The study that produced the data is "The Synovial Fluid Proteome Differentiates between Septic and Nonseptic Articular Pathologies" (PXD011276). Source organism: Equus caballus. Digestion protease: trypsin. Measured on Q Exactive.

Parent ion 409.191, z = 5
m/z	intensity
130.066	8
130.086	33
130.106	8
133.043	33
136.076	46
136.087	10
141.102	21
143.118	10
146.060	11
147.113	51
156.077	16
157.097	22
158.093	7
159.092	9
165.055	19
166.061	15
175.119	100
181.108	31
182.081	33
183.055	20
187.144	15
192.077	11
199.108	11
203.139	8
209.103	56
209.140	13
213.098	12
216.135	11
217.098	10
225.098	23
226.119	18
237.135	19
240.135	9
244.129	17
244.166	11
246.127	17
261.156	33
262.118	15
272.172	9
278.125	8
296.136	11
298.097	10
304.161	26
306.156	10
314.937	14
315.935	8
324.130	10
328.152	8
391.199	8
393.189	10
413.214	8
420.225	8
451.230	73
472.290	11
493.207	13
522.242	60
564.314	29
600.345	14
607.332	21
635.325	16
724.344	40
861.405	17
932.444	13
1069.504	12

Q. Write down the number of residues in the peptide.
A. Its length is 17 residues.

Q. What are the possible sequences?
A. SPAHSPC(cam)HVHAHC(cam)LFER
Match confidence: high, 99%

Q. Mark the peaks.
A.
* 175.119 = y1
* 451.230 = y3
* 724.344 = y5
* 133.043 = immonium C(cam)
* 564.314 = y4
* 304.161 = y2
* 157.097 = a2
* 226.119 = y3^2
* 861.405 = y6
* 932.444 = y7
* 1069.504 = y8
* 296.136 = int AHS
* 393.189 = b4
* 306.156 = int PAH
* 278.125 = int AHS-H2O
* 158.093 = y1-NH3

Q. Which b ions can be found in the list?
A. b4.

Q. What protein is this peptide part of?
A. Thrombospondin-3 (THBS3, A0A5F5PWI9), residues 411 to 427.

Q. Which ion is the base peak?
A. mz=175.119; ion=y1; description=the last residue (R), charge 1+